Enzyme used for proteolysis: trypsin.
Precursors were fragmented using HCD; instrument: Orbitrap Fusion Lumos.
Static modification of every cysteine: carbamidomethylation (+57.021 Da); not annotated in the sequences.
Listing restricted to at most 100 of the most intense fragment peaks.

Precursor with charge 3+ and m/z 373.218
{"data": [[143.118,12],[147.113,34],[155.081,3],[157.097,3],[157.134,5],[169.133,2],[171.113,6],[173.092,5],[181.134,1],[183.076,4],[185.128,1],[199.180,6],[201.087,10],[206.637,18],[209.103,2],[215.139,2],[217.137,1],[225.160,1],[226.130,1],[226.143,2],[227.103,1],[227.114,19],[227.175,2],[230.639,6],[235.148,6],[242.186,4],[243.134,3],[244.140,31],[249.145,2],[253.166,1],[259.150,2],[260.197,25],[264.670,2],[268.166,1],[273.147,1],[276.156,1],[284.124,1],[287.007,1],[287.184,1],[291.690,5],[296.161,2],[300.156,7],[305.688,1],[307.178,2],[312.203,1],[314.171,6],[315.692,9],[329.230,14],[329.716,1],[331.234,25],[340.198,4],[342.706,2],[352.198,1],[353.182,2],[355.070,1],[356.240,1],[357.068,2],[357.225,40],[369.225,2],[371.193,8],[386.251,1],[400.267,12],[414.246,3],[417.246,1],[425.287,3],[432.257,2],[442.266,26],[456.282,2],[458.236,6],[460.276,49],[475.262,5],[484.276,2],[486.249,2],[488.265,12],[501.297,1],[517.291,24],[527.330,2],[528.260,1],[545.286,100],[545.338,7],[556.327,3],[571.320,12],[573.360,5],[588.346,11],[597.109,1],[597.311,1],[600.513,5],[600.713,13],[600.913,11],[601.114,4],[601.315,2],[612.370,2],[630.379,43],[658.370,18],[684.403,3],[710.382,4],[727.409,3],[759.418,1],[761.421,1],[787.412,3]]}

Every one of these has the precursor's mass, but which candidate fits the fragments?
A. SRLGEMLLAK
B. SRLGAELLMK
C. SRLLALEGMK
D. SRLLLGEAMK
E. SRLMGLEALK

Candidate E, SRLMGLEALK. Totals of matched b and y ions: 7 for A, 6 for B, 4 for C, 4 for D and 17 for E.

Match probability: 99%
Fragment matches: int(GL-CO) at 143.12, y1 at 147.11, int(AL-CO) at 157.13, int(GL) at 171.11, int(EA-CO) at 173.09, int(EA-H2O) at 183.08, int(AL) at 185.13, int(EA) at 201.09, int(LE-CO) at 215.14, b2-H2O at 226.13, b2-NH3 at 227.11, y4^2 at 230.64, y2-H2O at 242.19, int(LE) at 243.13, b2 at 244.14, y2 at 260.20, b5^2 at 273.15, y5^2 at 287.18, int(LEA-H2O) at 296.16, int(GLE) at 300.16, y6-NH3^2 at 307.18, int(LEA) at 314.17, y6^2 at 315.69, a3 at 329.23, y3 at 331.23, b3-NH3 at 340.20, b3 at 357.23, int(GLEA) at 371.19, y4-H2O at 442.27, y4 at 460.28, b4 at 488.27, a5 at 517.29, b5-NH3 at 528.26, b5 at 545.29, y5 at 573.36, y6-H2O at 612.37, y6 at 630.38, b6 at 658.37, a7 at 759.42, y7 at 761.42, b7 at 787.41